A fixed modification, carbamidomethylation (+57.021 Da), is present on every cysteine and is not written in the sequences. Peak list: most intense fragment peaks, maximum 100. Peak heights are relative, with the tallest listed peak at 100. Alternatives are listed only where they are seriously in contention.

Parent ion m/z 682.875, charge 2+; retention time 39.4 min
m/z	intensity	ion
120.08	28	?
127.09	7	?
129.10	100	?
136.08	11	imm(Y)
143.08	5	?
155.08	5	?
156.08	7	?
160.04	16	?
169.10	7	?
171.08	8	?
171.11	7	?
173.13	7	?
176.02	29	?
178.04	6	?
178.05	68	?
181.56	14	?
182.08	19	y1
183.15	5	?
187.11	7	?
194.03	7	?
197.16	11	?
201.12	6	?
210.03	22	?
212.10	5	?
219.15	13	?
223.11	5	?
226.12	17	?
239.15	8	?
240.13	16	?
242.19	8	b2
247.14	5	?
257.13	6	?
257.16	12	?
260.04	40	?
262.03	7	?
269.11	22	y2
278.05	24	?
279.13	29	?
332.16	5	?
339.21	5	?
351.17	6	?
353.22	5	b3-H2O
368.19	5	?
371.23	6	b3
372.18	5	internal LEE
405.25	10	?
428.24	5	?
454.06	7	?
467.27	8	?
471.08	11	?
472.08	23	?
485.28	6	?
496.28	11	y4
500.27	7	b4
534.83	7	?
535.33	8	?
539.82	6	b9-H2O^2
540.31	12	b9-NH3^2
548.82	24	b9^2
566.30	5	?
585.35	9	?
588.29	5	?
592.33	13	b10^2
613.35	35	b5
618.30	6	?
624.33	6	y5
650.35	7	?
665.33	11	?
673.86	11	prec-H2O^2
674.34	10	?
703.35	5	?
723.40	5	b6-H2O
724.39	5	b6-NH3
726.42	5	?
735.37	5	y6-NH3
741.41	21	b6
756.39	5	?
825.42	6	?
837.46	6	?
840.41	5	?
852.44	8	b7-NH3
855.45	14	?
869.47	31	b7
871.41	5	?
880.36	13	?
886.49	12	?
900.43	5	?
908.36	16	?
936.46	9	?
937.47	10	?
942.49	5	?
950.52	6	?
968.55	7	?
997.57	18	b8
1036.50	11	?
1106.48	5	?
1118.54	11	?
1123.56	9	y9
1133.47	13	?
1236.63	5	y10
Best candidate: KLEELQQKVSY
Probability correct: 99%
Also possible: none in contention
PTMs: none; Molecular formula: C61H101N15O20; Intensity explained: 26%; Bond coverage: 10 of 10; Source protein: Signal transducer and activator of transcription 3 (STAT3, P40763); Residues: 283-293; Protein's organism: Homo sapiens; Observed mass: 1363.735 Da; Peptide ends: one end was not made by the enzyme; Order not shown by the fragments: none

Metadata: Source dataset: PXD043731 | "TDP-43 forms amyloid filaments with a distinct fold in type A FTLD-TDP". The sample material stems from Homo sapiens. The proteins underwent chymotrypsin digestion. Fragmentation by HCD; spectra measured on Orbitrap Eclipse.